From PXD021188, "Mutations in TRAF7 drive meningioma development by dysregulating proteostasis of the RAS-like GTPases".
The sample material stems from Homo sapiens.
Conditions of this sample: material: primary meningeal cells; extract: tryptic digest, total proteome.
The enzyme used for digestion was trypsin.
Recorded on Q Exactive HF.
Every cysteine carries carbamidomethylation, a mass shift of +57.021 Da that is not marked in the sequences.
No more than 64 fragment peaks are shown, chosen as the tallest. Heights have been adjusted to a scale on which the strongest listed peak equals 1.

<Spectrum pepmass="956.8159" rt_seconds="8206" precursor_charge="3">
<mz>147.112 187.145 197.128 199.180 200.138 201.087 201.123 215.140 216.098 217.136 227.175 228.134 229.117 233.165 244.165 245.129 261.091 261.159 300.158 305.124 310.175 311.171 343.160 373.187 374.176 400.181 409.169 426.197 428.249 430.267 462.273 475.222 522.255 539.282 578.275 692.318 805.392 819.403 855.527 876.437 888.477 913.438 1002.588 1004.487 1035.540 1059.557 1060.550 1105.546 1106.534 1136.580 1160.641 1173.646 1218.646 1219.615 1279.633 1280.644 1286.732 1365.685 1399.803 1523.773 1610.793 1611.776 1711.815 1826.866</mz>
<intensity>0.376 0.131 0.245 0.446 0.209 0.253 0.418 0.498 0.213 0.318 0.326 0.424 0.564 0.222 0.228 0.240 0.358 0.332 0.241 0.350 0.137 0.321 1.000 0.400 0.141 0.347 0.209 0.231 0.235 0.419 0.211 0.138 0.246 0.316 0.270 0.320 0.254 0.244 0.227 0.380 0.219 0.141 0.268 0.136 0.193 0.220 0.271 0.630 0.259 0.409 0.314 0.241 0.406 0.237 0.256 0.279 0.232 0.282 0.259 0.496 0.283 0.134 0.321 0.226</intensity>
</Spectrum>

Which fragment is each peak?
y1 +K at 147.11, y2 +Y at 310.18, y4 +HM at 578.28, y5 +N at 692.32, y6 +L at 805.39, y7 +A at 876.44, y8 +Q at 1004.49, y9 +T at 1105.55, y10 +L at 1218.65, y11 +F at 1365.69, y13 +GT at 1523.77, y14 +S at 1610.79, y15 +T at 1711.82, y16^2 +N at 913.44, b2 +LD at 229.12, b3 +N at 343.16, b5-H2O at 539.28, a2 at 201.12, int. LME at 374.18, int. TLME at 475.22

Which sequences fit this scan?
LDNLTLMEINTSGTFLTQALNHMYK (prob. 99%)

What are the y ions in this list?
y1, y2, y4, y5, y6, y7, y8, y9, y10, y11, y13, y14, y15 and y16.

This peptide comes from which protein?
DNA replication complex GINS protein PSF2 (GINS2, Q9Y248), residues 145 to 169.